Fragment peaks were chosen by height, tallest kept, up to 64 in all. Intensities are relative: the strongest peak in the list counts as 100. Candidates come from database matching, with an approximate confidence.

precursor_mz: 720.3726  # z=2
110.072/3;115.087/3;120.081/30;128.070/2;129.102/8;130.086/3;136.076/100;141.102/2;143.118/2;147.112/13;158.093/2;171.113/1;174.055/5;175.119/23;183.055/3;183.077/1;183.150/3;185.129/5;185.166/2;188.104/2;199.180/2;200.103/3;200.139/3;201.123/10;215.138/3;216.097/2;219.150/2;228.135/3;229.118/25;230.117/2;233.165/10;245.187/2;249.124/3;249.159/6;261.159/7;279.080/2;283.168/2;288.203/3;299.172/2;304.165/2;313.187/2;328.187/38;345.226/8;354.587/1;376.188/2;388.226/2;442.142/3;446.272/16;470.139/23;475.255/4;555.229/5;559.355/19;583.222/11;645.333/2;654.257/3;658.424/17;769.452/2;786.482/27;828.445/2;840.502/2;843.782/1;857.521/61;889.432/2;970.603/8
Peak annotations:
  175.119 y1
  288.203 y2
  345.226 y3
  446.272 y4
  559.355 y5
  658.424 y6
  786.482 y7
  857.521 y8
  970.603 y9
  470.139 b3
  583.222 b4
  654.257 b5
  158.093 y1-NH3
  769.452 y7-NH3
  840.502 y8-NH3
  279.080 a2
  442.142 a3
  555.229 a4
  143.118 internal-GL-CO
  171.113 internal-GL
  185.129 internal-IA
  200.103 internal-AQ
  200.139 internal-QV-CO
  215.138 internal-LT
  228.135 internal-QV
  299.172 internal-AQV
  313.187 internal-IAQ
  136.076 Imm-Y
Sequence: C[Pyro-carbamidomethyl]YYIAQVLTGLR
Reliability: 70%
Alternatives: something else (30%)
Observed mass: 1438.731 Da

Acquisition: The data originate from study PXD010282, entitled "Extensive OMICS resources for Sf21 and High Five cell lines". Species listed for the study: Spodoptera frugiperda and Trichoplusia ni. Conditions of this sample: strain: Sf21; material: cells; extract: tryptic peptides, high pH reversed-phase prefractionated; method: MaxQuant Andromeda peak list, HCD FTMS. Digestion of the proteins employed trypsin. The software merged each recognised isotope cluster into one peak at charge 1.